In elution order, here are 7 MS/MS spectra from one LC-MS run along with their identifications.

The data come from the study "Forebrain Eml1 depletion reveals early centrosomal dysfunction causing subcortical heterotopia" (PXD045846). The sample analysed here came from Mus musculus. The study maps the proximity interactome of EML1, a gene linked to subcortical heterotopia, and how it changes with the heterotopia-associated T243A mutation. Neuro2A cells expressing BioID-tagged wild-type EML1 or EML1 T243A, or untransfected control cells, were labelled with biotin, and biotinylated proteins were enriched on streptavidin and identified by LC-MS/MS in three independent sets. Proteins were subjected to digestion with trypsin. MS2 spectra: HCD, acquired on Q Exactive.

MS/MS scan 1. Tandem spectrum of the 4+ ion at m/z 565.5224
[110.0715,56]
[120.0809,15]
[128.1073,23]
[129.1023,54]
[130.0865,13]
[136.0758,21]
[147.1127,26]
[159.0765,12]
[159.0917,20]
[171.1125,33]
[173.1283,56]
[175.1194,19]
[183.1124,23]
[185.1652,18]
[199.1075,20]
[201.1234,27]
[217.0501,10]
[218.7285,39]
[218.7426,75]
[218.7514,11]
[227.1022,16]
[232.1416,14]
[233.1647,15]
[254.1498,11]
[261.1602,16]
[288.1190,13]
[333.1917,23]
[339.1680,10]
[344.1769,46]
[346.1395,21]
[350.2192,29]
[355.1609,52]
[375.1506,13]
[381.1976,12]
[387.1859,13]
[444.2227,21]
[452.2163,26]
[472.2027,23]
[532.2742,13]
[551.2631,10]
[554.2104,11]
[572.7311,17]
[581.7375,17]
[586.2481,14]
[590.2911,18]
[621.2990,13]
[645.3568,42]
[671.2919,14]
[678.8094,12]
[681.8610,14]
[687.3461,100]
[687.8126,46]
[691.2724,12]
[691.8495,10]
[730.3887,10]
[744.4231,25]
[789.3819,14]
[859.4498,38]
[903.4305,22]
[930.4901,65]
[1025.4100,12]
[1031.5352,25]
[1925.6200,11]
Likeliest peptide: VLHAC(cam)AHNPTGTDPTPEQWK
Posterior probability: 90%
Error: +2.9 ppm
Protein's organism: Mus musculus
Precursor neutral mass: 2258.060 Da
Peak labels: y5 = 687.35 | Imm-H = 110.07 | y1-18 = 129.10 | int(PEQ) = 355.16 | y5^2 = 344.18 | b13^2 = 687.81 | b3 = 350.22 | y1 = 147.11 | b8^2 = 452.22 | y2 = 333.19 | int(PTGTD) = 472.20 | b8 = 903.43 | y3-17 = 444.22 | Imm-W = 159.09 | y4 = 590.29 | a2 = 185.17 | b7 = 789.38 | b12-18^2 = 621.30 | int(TGTD) = 375.15 | y1-17 = 130.09 | b13-18^2 = 678.81 | b10^2 = 551.26

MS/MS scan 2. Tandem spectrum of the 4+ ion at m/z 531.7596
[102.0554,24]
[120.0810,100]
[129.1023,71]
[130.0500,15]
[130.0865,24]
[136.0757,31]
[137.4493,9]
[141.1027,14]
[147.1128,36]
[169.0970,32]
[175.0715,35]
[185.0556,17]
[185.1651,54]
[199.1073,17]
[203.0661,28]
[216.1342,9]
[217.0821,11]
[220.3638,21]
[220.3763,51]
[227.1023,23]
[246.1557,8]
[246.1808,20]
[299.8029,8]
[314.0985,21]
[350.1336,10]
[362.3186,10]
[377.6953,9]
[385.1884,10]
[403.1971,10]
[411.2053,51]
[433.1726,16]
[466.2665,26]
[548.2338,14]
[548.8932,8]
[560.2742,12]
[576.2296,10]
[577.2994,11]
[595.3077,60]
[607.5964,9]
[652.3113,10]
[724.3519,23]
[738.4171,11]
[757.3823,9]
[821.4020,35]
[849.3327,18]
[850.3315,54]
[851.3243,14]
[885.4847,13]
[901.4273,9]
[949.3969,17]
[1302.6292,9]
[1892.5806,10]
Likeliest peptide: N(deam)SESKPKEPAFSPEEGYVK
Posterior probability: 90%
Error: +1.6 ppm
Protein's organism: Mus musculus
Precursor neutral mass: 2123.009 Da
Peak labels: Imm-F = 120.08 | y1-18 = 129.10 | y5 = 595.31 | y7^2 = 411.21 | y1 = 147.11 | a2 = 175.07 | y7 = 821.40 | int(PA) = 169.10 | Imm-Y = 136.08 | b2 = 203.07 | y4 = 466.27 | y1-17 = 130.09 | Imm-E = 102.06 | int(EP) = 227.10 | y6 = 724.35 | b3-18 = 314.10 | y2 = 246.18 | int(EP-28) = 199.11 | b2-18 = 185.06 | int(PA-28) = 141.10 | y5-18 = 577.30 | int(SE) = 217.08 | int(PAFS) = 403.20 | int(PEEGY) = 576.23 | int(EGY) = 350.13 | b12^2 = 652.31 | b8 = 901.43 | int(SK) = 216.13

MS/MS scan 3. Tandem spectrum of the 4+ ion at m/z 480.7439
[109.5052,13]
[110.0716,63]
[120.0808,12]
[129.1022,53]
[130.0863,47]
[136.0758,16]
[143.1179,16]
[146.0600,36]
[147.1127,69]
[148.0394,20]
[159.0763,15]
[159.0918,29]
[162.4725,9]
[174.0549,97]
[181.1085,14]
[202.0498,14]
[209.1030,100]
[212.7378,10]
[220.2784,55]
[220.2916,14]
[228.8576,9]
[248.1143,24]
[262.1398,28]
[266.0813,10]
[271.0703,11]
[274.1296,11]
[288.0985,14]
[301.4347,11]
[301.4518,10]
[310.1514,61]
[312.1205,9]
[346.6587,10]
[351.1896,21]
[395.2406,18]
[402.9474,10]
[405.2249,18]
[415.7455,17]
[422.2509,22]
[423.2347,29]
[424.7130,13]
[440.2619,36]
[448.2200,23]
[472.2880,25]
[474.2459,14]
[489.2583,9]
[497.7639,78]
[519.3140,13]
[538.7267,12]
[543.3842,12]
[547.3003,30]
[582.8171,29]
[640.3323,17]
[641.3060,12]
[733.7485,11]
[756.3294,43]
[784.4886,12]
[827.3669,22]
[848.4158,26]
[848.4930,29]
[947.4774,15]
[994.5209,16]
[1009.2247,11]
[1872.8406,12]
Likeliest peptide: HATLW(diox)DAVGHRPVWDK
Posterior probability: 90%
Error: +1.4 ppm
Protein's organism: Mus musculus
Precursor neutral mass: 1918.946 Da
Peak labels: b2 = 209.10 | y8^2 = 497.76 | y1 = 147.11 | Imm-H = 110.07 | b3 = 310.15 | y1-18 = 129.10 | y1-17 = 130.09 | b6 = 756.33 | y9^2 = 547.30 | b4 = 423.23 | Imm-W = 159.09 | y10^2 = 582.82 | y2 = 262.14 | y3 = 448.22 | b7 = 827.37 | int(GHR) = 351.19 | a4 = 395.24 | b4-18 = 405.22 | y11^2 = 640.33 | y8 = 994.52 | a2 = 181.11 | b5 = 641.31

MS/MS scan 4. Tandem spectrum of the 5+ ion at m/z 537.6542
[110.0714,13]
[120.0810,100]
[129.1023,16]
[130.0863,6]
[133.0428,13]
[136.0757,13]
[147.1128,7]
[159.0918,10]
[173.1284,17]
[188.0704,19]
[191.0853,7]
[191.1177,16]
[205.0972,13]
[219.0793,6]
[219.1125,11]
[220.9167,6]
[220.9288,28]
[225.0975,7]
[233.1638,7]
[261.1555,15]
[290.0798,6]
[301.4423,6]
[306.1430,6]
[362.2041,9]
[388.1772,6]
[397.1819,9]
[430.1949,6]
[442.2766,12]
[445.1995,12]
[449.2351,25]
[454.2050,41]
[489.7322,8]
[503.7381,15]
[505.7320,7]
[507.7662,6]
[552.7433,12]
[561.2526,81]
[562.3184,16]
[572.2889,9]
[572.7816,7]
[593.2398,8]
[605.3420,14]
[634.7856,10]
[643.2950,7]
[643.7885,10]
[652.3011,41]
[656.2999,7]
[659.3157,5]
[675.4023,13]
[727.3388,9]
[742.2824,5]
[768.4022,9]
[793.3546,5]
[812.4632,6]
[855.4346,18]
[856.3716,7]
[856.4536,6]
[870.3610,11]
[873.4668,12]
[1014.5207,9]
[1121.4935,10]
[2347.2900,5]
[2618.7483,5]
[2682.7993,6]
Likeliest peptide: SGHSSHVTNVDFLC(cam)EDSHLISTGGK
Posterior probability: 99%
Error: +1.9 ppm
Protein's organism: Mus musculus
Precursor neutral mass: 2683.235 Da
Peak labels: Imm-F = 120.08 | b11^2 = 561.25 | y12^2 = 652.30 | b9^2 = 454.21 | y5 = 449.24 | y1-18 = 129.10 | y6 = 562.32 | b10^2 = 503.74 | y3 = 261.16 | Imm-H = 110.07 | y7 = 675.40 | Imm-C(cam) = 133.04 | b11-17^2 = 552.74 | b9-18^2 = 445.20 | b12^2 = 634.79 | y12-17^2 = 643.79 | b11 = 1121.49 | b8^2 = 397.18 | y10 = 1014.52 | y4 = 362.20 | y11^2 = 572.29 | b6 = 593.24 | y12-18^2 = 643.30 | y1 = 147.11 | int(HS) = 225.10 | b8-18^2 = 388.18 | y8 = 812.46 | y10^2 = 507.77 | int(C(cam)E) = 290.08 | int(TNVD) = 430.19 | y1-17 = 130.09 | b8 = 793.35

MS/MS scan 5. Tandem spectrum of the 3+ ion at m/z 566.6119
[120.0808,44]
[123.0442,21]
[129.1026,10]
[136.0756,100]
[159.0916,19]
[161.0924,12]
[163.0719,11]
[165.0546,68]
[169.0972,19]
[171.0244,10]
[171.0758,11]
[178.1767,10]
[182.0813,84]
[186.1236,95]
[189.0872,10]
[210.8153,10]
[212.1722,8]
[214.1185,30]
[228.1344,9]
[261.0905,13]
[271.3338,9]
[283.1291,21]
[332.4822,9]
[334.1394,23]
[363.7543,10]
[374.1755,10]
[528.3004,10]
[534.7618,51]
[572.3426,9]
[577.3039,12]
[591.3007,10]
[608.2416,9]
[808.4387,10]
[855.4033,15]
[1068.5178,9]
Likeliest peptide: NVTKDHIMEIFSTY
Posterior probability: 90%
Error: +0.5 ppm
Protein's organism: Mus musculus
Precursor neutral mass: 1696.814 Da
Peak labels: Imm-Y = 136.08 | a2 = 186.12 | y1 = 182.08 | b9^2 = 534.76 | Imm-F = 120.08 | b2 = 214.12 | y2 = 283.13 | int(ME) = 261.09 | int(ST-28) = 161.09 | int(ST-18) = 171.08 | b10^2 = 591.30 | int(ST) = 189.09 | b7 = 808.44 | int(IME) = 374.18 | b9 = 1068.52

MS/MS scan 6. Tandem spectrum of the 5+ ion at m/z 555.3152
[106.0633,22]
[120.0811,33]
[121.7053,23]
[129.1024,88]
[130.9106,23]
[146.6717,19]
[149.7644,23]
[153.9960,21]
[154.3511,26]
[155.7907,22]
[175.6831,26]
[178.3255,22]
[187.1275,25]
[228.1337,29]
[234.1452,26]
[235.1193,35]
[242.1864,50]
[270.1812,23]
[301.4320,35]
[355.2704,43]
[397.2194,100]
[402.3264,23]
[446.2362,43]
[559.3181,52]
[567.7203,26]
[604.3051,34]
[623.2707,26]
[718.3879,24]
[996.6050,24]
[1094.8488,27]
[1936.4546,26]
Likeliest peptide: LKIPSAELRPLFSILEGDPHISSPR
Posterior probability: 90%
Error: +2.2 ppm
Precursor neutral mass: 2771.540 Da
Peak labels: y7^2 = 397.22 | y5 = 559.32 | b2 = 242.19 | y4 = 446.24 | b3 = 355.27 | y11^2 = 604.31 | Imm-F = 120.08 | b5^2 = 270.18

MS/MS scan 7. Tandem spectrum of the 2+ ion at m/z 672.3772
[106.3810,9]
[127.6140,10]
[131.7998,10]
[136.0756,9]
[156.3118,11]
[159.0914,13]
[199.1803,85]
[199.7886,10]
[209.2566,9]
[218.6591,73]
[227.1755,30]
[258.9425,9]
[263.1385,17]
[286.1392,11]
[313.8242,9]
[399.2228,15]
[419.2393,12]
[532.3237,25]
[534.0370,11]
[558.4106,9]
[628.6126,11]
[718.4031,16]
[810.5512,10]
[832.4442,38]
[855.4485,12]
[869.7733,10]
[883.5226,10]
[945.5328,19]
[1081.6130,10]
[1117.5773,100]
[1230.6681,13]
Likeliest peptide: LLGDINWLRPF
Posterior probability: 99%
Error: +0.1 ppm
Precursor neutral mass: 1342.740 Da
Peak labels: y9 = 1117.58 | a2 = 199.18 | y6 = 832.44 | b2 = 227.18 | y4 = 532.32 | y7 = 945.53 | y2 = 263.14 | y5 = 718.40 | b4 = 399.22 | y10 = 1230.67 | Imm-W = 159.09 | y3 = 419.24 | int(LGD) = 286.14 | b9 = 1081.61